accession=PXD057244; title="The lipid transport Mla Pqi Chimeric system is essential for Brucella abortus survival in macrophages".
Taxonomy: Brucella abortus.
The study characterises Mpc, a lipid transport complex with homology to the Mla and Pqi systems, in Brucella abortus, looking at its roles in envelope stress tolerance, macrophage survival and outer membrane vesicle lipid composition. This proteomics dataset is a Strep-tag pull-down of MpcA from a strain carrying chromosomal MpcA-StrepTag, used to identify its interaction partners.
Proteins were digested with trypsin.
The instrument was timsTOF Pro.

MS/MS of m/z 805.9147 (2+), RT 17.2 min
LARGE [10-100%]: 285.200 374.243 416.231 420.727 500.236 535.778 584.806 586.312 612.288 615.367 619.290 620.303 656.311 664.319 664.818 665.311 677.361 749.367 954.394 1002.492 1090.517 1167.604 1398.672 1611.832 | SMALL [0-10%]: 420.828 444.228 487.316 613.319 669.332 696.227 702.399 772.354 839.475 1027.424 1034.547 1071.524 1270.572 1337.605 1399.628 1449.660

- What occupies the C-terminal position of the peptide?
  K (lysine).

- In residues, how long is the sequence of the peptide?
  It contains 14 residues.

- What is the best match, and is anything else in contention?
  LVAC[+57.0215]PAC[+57.0215]HSQIVQK
Certainty: confident, 99%

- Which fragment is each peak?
  y3: 374.243
b4: 444.228
y4: 487.316
y9++: 535.778
b11++: 619.290
y11++: 664.319
y13++: 749.367
b7: 772.354
y7: 839.475
y10: 1167.604
y12: 1398.672

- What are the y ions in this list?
  y3, y4, y7, y9, y10, y11, y12 and y13.

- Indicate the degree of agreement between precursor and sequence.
  Calc. m/z 805.9107, error +5.0 ppm.

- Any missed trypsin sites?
  No missed cleavages.